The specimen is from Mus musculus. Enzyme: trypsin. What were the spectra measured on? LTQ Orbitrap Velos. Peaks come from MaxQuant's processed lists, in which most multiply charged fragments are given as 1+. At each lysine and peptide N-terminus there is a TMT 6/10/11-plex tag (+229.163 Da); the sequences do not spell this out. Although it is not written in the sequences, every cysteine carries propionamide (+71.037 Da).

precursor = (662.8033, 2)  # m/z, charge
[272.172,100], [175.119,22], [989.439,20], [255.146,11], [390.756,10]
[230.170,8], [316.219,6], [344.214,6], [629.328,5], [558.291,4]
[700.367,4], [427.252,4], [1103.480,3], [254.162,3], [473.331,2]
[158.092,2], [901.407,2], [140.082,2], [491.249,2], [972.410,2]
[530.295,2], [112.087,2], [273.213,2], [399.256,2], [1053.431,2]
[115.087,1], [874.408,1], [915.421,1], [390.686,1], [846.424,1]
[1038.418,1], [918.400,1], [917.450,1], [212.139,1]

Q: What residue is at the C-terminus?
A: Arginine [R].

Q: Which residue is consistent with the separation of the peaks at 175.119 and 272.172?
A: For a gap of 97.053, the match is proline (P), with residue mass 97.053.

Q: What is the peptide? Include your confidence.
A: NM(ox)MAACDPR
Match confidence: probable
Not ruled out: NMM(ox)AACDPR (outside chance)

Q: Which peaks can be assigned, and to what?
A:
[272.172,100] y2, [175.119,22] y1, [989.439,20] b7-CH4SO, [255.146,11] y2-NH3, [390.756,10] n/a
[230.170,8] intact tag, [316.219,6] a1, [344.214,6] b1, [629.328,5] b4-CH4SO, [558.291,4] b3-CH4SO
[700.367,4] b5-CH4SO, [427.252,4] b2-CH4SO, [1103.480,3] n/a, [254.162,3] y2-H2O, [473.331,2] n/a
[158.092,2] y1-NH3, [901.407,2] n/a, [140.082,2] n/a, [491.249,2] b2, [972.410,2] n/a
[530.295,2] n/a, [112.087,2] immonium R-NH3, [273.213,2] n/a, [399.256,2] n/a, [1053.431,2] b7
[115.087,1] n/a, [874.408,1] b6-CH4SO, [915.421,1] n/a, [390.686,1] n/a, [846.424,1] n/a
[1038.418,1] n/a, [918.400,1] n/a, [917.450,1] n/a, [212.139,1] n/a

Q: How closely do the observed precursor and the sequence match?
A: A theoretical m/z of 662.8041 puts the error at -1.2 ppm.

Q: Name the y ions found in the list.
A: y1 and y2.